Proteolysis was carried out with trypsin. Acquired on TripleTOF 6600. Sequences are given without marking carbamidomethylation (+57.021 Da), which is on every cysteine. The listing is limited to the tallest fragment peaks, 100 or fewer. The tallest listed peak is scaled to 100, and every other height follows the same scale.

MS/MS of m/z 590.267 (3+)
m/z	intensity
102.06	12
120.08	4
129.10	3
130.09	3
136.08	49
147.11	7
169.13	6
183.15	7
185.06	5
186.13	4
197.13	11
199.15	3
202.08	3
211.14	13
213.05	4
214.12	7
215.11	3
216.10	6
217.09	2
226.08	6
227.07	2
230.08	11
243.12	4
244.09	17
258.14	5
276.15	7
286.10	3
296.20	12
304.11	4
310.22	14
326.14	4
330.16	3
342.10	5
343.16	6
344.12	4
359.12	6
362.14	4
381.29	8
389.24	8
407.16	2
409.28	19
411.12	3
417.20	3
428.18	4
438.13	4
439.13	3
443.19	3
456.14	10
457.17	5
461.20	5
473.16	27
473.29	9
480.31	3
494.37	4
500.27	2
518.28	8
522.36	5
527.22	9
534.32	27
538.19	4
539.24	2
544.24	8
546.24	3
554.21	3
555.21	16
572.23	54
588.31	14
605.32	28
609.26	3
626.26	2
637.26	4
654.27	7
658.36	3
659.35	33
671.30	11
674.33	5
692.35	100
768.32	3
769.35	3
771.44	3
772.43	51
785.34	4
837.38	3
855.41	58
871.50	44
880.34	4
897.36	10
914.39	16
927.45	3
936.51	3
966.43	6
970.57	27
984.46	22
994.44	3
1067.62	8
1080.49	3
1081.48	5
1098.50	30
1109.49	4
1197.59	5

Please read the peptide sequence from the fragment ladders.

Converting the precursor at m/z 590.267 (3+) to neutral mass gives 1767.779 Da.

The y series is read from the C-terminus and starts from water plus a proton (19.018):
y1 147.11: +128.09 = K
y2 276.15: +129.04 = E
y3 389.24: +113.09 = L/I
y4 518.28: +129.04 = E
y5 605.32: +87.04 = S
y6 692.35: +87.03 = S
y7 855.41: +163.06 = Y
y8 984.46: +129.05 = E
y9 1098.50: +114.04 = N
Gap between the last y ion and the whole peptide (MH+): 670.29 = a gap, not read here

From the N-terminus, the b series, with one proton (1.007) as its origin:
b2 230.08: +229.07 = a gap that could be D + N
b3 359.12: +129.04 = E
b4 473.16: +114.04 = N
b5 572.23: +99.07 = V
b6 671.30: +99.07 = V
b7 785.34: +114.04 = N
b8 914.39: +129.05 = E

Reading, N- to C-terminus: <gap 229.07>ENVVNEYSSELEK (unresolved stretches are given as masses). L = Leu or Ile.

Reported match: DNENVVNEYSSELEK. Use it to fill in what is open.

229.07 = DN (calculated 229.070)
Total: 1767.780 Da calculated, 1767.779 Da from the precursor.

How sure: secure
Identified fragments:
692.35 → y6
855.41 → y7
572.23 → b5
136.08 → imm Y
1098.50 → y9
605.32 → y5
473.16 → b4
984.46 → y8
244.09 → NE internal
914.39 → b8
555.21 → b5-NH3
102.06 → imm E
230.08 → b2
671.30 → b6
456.14 → b4-NH3
897.36 → b8-NH3
518.28 → y4
544.24 → a5
389.24 → y3
654.27 → b6-NH3
214.12 → NV internal
276.15 → y2
147.11 → y1
216.10 → NE-CO internal
359.12 → b3
226.08 → NE-H2O internal
343.16 → ENV internal
966.43 → y8-H2O
258.14 → y2-H2O
1081.48 → y9-NH3
674.33 → y6-H2O
785.34 → b7
304.11 → SSE internal
213.05 → b2-NH3
554.21 → b5-H2O
1080.49 → y9-H2O
768.32 → b7-NH3
129.10 → y1-H2O
417.20 → SSEL internal
330.16 → SEL internal
286.10 → SSE-H2O internal
130.09 → y1-NH3
202.08 → a2
199.15 → VV internal
500.27 → y4-H2O